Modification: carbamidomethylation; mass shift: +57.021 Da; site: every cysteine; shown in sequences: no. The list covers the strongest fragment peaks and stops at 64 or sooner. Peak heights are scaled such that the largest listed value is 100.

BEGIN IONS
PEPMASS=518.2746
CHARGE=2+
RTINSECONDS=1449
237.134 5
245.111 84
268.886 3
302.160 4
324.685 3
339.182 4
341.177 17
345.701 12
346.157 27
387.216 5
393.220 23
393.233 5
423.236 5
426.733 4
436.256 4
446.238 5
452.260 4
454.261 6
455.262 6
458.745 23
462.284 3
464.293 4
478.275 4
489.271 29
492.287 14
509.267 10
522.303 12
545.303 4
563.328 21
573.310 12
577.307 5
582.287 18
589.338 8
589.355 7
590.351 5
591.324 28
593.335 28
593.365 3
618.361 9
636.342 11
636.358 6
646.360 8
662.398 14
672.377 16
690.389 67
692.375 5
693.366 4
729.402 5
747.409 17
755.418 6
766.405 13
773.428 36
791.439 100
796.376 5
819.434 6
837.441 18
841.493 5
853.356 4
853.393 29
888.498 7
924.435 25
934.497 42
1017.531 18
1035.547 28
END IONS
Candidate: TPAAIHVTPE - near certain, 99%
Modified residues: none; Elemental formula: C46H74N12O15; Calculated monoisotopic mass: 1034.5397 Da; Intensity explained: 67%; Cleavages seen: 9 of 9; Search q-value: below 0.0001; Protein's organism: Caulobacter vibrioides; Termini: one end was not made by the enzyme
Peak labels:
m/z 791.439: b8
m/z 245.111: y2
m/z 690.389: b7
m/z 934.497: y9
m/z 773.428: b8-H2O
m/z 1035.547: prec
m/z 591.324: b6
m/z 346.157: y3
m/z 393.220: int. AAIH
m/z 458.745: y9-H2O++
m/z 563.328: a6
m/z 837.441: y8
m/z 582.287: y5
m/z 341.177: b4
m/z 672.377: b7-H2O
m/z 662.398: a7
m/z 766.405: y7
m/z 345.701: b7++
m/z 573.310: b6-H2O
m/z 509.267: prec-H2O++
m/z 589.338: int. PAAIHV
m/z 888.498: b9
m/z 819.434: y8-H2O
m/z 454.261: b5
m/z 387.216: b8-H2O++
m/z 237.134: int. HV
m/z 339.182: y6-H2O++
m/z 436.256: b5-H2O

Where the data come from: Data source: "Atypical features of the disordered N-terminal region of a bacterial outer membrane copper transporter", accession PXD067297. The sample analysed here came from Caulobacter vibrioides NA1000. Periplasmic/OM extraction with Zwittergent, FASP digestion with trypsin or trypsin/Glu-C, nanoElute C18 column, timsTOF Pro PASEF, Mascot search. The sample: strain: NA1000; medium: PYE. Proteins were subjected to digestion with trypsin. Spectrometer: timsTOF Pro.